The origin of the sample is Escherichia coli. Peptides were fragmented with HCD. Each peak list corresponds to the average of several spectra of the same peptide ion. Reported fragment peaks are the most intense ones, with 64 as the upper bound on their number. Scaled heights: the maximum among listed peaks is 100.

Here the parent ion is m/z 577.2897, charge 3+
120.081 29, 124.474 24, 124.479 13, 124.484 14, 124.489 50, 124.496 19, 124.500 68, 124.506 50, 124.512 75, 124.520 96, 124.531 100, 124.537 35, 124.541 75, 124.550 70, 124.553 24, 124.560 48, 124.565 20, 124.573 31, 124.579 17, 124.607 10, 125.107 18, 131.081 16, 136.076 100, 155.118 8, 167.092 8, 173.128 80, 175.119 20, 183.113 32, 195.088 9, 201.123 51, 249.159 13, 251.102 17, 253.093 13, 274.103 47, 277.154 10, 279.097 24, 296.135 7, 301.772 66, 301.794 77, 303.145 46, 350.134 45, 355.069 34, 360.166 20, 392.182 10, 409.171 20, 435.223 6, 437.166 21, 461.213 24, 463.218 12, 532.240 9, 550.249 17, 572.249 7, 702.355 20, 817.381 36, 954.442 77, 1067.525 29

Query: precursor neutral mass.
Neutral mass: 1728.847 Da; formula: (m/z − 1.00728) × 3.

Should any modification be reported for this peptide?
No modification to report.

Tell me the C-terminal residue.
It is phenylalanine (F).

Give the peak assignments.
- 303.145: y2 +HF
- 360.166: y3 +G
- 461.213: y4 +T
- 702.355: y6 +LQ
- 817.381: y7 +D
- 954.442: y8 +H
- 1067.525: y9 +I
- 201.123: b2 +LS
- 550.249: b5 +ADY
- 572.249: y5-NH3
- 183.113: b2-H2O
- 532.240: b5-H2O
- 173.128: a2
- 274.103: internal SAD
- 296.135: internal TGH
- 350.134: internal ADY
- 392.182: internal DYL
- 437.166: internal SADY
- 463.218: internal ADYL
- 120.081: immonium F
- 136.076: immonium Y

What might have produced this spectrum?
  LSADYLIHDLQTGHF [0.99]